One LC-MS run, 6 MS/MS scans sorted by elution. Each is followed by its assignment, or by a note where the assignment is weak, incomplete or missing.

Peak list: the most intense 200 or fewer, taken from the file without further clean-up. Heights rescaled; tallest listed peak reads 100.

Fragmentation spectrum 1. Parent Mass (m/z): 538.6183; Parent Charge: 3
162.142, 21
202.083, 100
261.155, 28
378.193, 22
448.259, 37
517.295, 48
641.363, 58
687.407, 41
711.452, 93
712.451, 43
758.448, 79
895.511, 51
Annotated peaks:
261.155  y3
687.407  y7
758.448  y8
895.511  y9
448.259  y9++
641.363  y13++
Sequence: M(ox)GQTSVVHAAVK(cam)AGGK (confidence 0.35)

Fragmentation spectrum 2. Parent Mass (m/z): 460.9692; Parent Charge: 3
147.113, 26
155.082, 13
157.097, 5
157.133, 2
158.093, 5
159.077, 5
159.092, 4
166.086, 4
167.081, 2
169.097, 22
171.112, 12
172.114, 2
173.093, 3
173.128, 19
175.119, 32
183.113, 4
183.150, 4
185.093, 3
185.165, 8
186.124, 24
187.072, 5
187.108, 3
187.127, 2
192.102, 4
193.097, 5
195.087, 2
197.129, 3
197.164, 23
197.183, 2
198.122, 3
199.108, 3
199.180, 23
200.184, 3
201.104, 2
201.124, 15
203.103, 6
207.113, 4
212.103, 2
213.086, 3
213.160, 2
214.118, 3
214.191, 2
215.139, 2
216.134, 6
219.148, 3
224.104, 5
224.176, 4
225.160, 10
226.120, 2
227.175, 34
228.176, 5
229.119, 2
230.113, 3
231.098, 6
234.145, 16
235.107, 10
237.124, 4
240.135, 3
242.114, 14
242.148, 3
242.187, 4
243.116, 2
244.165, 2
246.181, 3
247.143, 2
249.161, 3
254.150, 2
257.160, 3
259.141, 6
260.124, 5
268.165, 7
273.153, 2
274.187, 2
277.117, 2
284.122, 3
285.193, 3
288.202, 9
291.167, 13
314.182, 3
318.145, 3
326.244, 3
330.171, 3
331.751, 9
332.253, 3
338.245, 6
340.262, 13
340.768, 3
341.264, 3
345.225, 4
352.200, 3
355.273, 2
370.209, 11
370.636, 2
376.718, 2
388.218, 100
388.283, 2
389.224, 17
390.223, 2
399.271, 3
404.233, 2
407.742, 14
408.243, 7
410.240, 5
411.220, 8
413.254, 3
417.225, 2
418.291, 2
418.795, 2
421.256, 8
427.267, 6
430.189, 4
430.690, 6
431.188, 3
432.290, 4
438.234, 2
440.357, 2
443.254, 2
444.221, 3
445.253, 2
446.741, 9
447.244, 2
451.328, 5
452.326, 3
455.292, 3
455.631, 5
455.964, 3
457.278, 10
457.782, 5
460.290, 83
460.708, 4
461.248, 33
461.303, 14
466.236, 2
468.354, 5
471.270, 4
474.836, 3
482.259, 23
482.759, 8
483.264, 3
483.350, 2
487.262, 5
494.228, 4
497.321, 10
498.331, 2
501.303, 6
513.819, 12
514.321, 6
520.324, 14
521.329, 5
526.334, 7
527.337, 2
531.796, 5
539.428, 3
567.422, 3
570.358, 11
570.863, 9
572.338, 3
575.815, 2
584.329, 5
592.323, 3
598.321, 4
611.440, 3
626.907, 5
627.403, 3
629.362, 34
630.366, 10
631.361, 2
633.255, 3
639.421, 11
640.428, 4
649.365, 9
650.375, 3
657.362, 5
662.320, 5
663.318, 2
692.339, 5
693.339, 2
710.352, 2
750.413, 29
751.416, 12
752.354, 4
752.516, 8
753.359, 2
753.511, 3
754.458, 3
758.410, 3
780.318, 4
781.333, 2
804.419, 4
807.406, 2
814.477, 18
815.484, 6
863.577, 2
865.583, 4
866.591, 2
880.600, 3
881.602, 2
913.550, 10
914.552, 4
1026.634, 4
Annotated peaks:
147.113  y1
234.145  y2
291.167  y3
388.218  y4
501.303  y5
572.338  y6
629.362  y7
814.477  y8
407.742  y8++
913.550  y9
457.278  y9++
1026.634  y10
513.819  y10++
570.358  y11++
626.907  y12++
242.187  b2
355.273  b3
468.354  b4
567.422  b5
880.600  b8
216.134  y2-H2O
273.153  y3-H2O
370.209  y4-H2O
242.148  y5-H2O++
224.176  b2-H2O
225.160  b2-NH3
338.245  b3-NH3
451.328  b4-NH3
863.577  b8-NH3
432.290  b8-NH3++
214.191  a2
440.357  a4
539.428  a5
455.292  precursor-NH3+++
224.104  int PGS-H2O
242.114  int PGS
268.165  int IPG
314.182  int K(cam)GA
326.244  int LLV
340.262  int LLL
413.254  int VK(cam)GA
427.267  int K(cam)GAI
243.116  int PGS isotope
341.264  int LLL isotope
389.224  y4 isotope
390.223  y4 2nd isotope
408.243  y8++ isotope
455.631  precursor-NH3+++ isotope
455.964  precursor-NH3+++ 2nd isotope
457.782  y9++ isotope
514.321  y10++ isotope
570.863  y11++ isotope
630.366  y7 isotope
815.484  y8 isotope
881.602  b8 isotope
914.552  y9 isotope
Sequence: KLLLVK(cam)GAIPGSK (confidence 0.90)
Precursor error: -0.5 ppm | Cleavages seen: 12 of 12 | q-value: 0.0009

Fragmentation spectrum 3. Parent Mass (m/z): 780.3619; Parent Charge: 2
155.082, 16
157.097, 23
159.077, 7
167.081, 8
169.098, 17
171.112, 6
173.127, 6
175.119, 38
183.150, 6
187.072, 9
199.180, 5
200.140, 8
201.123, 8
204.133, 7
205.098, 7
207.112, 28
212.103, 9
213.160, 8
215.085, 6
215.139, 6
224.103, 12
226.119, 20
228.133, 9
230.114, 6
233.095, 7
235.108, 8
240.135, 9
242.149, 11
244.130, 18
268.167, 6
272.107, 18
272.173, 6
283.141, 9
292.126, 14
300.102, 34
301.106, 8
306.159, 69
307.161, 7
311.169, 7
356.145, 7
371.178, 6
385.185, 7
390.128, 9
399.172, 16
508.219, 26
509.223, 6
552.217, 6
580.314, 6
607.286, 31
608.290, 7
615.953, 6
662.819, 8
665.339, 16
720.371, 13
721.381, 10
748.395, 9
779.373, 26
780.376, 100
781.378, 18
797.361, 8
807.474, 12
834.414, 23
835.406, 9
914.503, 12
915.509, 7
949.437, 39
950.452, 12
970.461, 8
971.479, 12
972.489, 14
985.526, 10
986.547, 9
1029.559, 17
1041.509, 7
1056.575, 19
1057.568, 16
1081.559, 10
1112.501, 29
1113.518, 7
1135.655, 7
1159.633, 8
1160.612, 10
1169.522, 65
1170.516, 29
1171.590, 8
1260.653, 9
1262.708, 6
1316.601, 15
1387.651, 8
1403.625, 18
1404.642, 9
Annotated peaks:
175.119  y1
306.159  y2
508.219  y4
607.286  y5
720.371  y6
834.414  y7
949.437  y8
1112.501  y9
1169.522  y10
1316.601  y11
1403.625  y12
157.097  b2
244.130  b3
226.119  b3-H2O
200.140  int NL-CO
205.098  int FG
207.112  int SF-CO
213.160  int LV
228.133  int NL
235.108  int SF
307.161  y2 isotope
509.223  y4 isotope
608.290  y5 isotope
1170.516  y10 isotope
Sequence: GVSFGYN(deam)NLVSDMR (confidence 0.80); GVSFGYNN(deam)LVSDMR (confidence 0.20)
The peaks do not settle the modification site.

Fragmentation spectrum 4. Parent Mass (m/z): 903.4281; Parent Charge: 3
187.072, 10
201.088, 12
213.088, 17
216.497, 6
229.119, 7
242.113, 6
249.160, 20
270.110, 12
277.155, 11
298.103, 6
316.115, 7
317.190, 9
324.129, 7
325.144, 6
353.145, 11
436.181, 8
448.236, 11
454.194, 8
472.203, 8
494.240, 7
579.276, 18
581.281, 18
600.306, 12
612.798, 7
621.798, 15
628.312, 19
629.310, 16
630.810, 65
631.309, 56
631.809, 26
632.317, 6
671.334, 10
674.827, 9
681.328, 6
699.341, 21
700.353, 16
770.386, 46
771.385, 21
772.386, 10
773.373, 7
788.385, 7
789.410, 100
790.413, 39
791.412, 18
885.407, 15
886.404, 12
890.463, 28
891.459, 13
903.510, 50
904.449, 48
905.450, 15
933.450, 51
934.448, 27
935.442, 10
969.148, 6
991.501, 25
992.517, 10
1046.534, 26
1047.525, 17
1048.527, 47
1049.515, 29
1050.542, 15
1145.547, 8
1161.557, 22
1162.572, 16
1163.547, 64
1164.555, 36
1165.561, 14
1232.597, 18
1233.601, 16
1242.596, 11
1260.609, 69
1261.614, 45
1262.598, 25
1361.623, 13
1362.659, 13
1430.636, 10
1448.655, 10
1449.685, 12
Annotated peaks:
317.190  y3
448.236  y4
579.276  y5
789.410  y7
890.463  y8
991.501  y9
1048.527  y10
1163.547  y11
1260.609  y12
630.810  y12++
277.155  b2
628.312  b5
699.341  b6
770.386  b7
933.450  b8
1046.534  b9
1161.557  b10
581.281  b10++
1232.597  b11
1361.623  b12
681.328  b12++
1448.655  b13
773.373  b14++
1145.547  y11-H2O
1242.596  y12-H2O
621.798  y12-H2O++
1430.636  b13-H2O
249.160  a2
905.450  a8
187.072  int DA
201.088  int AE
213.088  int PN(deam)
229.119  int ID
270.110  int PN(deam)G
298.103  int DAE-H2O
316.115  int DAE
324.129  int DHA
472.203  int PN(deam)GTT
631.309  y12++ isotope
631.809  y12++ 2nd isotope
771.385  b7 isotope
772.386  b7 2nd isotope
790.413  y7 isotope
791.412  y7 2nd isotope
891.459  y8 isotope
934.448  b8 isotope
1164.555  y11 isotope
1165.561  y11 2nd isotope
1233.601  b11 isotope
1261.614  y12 isotope
Sequence: YLVDHAAYIDAESPN(deam)GTTPLMMAAR (confidence 0.90)
Precursor error: +0.1 ppm | Cleavages seen: 18 of 24

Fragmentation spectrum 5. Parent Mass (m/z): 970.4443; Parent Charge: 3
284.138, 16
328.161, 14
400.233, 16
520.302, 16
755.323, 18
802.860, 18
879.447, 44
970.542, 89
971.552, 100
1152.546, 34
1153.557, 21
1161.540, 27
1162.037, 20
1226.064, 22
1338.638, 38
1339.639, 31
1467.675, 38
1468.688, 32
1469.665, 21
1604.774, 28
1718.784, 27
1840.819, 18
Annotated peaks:
879.447  y8
1152.546  y10
1338.638  y11
1467.675  y12
1604.774  y13
802.860  y13++
328.161  b4
1153.557  y10 isotope
1339.639  y11 isotope
1468.688  y12 isotope
Sequence: VGGNMEC(cam)TDGAVLHEWC(cam)LGGYGLAWR at M+1 (confidence 0.60)

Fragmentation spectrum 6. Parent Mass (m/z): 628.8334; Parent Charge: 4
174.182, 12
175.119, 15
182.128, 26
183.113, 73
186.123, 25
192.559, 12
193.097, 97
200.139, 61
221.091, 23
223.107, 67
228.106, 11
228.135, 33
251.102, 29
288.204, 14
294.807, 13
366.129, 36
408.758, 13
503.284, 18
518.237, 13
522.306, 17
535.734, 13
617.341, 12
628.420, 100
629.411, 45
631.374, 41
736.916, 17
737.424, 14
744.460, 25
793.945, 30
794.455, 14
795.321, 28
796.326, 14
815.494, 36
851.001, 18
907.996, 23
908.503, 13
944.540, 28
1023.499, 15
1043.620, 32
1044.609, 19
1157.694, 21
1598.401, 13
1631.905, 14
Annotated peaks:
503.284  y4
631.374  y5
744.460  y6
815.494  y7
944.540  y8
1043.620  y9
522.306  y9++
736.916  y12++
793.945  y13++
907.996  y15++
228.135  b2
795.321  b7-H2O
200.139  a2
366.129  int SYD
737.424  y12++ isotope
796.326  b7-H2O isotope
908.503  y15++ isotope
Sequence: QVGYSYDINMK(cam)IVEAIKDQLK (confidence 0.70)

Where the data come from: The material is from Cupriavidus metallidurans CH34. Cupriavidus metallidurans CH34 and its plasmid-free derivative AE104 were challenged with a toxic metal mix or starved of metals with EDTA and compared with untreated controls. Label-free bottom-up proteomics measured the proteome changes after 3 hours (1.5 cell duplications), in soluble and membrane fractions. Recorded for this sample: medium: Tris-buffered mineral salt medium with sodium gluconate. Proteolytic enzyme: trypsin. The mass spectrometer used was Orbitrap Exploris 480, with HCD as the fragmentation method.